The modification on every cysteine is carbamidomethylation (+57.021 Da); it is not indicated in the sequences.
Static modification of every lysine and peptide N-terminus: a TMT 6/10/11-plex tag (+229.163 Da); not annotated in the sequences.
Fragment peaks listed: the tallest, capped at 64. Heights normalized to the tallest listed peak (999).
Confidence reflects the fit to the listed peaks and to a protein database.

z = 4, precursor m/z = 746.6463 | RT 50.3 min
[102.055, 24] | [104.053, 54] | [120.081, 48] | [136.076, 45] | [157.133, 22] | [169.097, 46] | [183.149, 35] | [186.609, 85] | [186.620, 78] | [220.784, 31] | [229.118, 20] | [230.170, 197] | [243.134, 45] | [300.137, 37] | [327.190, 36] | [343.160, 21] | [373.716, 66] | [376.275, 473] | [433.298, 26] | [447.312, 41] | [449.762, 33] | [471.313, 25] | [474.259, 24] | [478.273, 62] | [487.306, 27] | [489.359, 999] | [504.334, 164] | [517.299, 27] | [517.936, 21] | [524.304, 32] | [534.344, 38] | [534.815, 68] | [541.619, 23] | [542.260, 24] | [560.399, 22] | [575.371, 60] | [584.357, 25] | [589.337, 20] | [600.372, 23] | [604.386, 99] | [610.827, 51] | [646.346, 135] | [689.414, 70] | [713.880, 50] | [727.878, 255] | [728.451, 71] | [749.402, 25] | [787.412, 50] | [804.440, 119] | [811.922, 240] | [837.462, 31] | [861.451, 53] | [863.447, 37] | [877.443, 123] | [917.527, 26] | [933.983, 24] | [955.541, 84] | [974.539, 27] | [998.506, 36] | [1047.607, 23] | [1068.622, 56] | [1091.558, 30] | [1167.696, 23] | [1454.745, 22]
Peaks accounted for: {"376.275": "y1 +K", "504.334": "y2 +Q", "575.371": "y3 +A", "689.414": "y4 +N", "804.440": "y5 +D", "917.527": "y6 +I", "610.827": "b9(2+)", "646.346": "b10(2+) +A", "1454.745": "b11 +Y", "727.878": "b11(2+)", "811.922": "b13(2+) +PA", "877.443": "b14(2+) +M", "933.983": "b15(2+) +L", "998.506": "b16(2+) +E", "487.306": "y2-NH3", "787.412": "y5-NH3", "169.097": "int PA", "229.118": "int ID", "243.134": "int LE", "300.137": "int PAM", "343.160": "int IDN", "542.260": "int PAMLE", "102.055": "imm E", "104.053": "imm M", "136.076": "imm Y", "230.170": "whole tag"}
Proposed sequence: ITPLHN(deam)GEQAYPAMLEAIDNAQK 85%
Calculated mass: 2982.5527 Da
Precursor mass error: +1.2 ppm
Matched intensity: 49%
Bonds covered: 13 of 22
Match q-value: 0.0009
From protein: Cardiolipin synthase (cls, A0A6P1ZC37)
Observed mass: 2982.556 Da
Order not shown by the fragments: I1-Q9, P12-A13

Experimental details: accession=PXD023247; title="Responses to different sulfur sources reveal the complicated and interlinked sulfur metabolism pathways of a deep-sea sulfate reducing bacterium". This one is from Oceanidesulfovibrio marinus. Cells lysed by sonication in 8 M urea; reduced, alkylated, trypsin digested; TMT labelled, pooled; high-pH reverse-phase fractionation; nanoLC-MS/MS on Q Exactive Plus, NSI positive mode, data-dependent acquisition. Peptides were generated by digestion with trypsin. Tandem mass spectra were obtained on Q Exactive Plus by means of HCD fragmentation.